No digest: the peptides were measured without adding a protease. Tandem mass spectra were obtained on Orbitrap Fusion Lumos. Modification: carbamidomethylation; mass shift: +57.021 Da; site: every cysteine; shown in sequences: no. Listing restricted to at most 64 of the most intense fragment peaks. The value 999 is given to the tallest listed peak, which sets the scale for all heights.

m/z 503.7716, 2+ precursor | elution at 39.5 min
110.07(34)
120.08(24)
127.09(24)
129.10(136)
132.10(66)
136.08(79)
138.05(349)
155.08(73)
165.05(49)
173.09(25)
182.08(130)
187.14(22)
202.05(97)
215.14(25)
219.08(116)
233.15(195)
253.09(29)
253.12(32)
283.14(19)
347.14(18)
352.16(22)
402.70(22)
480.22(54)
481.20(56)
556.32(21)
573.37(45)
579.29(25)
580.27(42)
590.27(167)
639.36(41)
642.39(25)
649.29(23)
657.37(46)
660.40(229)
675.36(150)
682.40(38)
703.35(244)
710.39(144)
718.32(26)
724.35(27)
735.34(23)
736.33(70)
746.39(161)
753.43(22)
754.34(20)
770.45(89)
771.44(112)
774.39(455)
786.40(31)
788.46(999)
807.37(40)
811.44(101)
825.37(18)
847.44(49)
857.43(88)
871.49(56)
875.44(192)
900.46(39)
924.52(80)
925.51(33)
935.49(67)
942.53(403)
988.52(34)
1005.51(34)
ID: AM[+15.9949]QSRLATL
Chance of being right: 99%
Also possible: none
Precursor mass error: +0.9 ppm
Explained intensity: 64%
Bond coverage: 8 of 8
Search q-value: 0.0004
Protein match: Charged multivesicular body protein 3 (CHMP3, Q9Y3E7)
Measured neutral mass: 1005.529 Da
Marked peaks: 132.10 [y1] | 233.15 [y2] | 573.37 [y5] | 660.40 [y6] | 788.46 [y7] | 935.49 [y8] | 219.08 [b2] | 347.14 [b3] | 590.27 [b5] | 703.35 [b6] | 774.39 [b7] | 875.44 [b8] | 215.14 [y2-H2O] | 642.39 [y6-H2O] | 770.45 [y7-H2O] | 771.44 [y7-NH3] | 871.49 [y8-CH4SO] | 155.08 [b2-CH4SO] | 283.14 [b3-CH4SO] | 639.36 [b6-CH4SO] | 710.39 [b7-CH4SO] | 811.44 [b8-CH4SO] | 857.43 [b8-H2O] | 675.36 [a6] | 746.39 [a7] | 847.44 [a8] | 173.09 [int(AT)]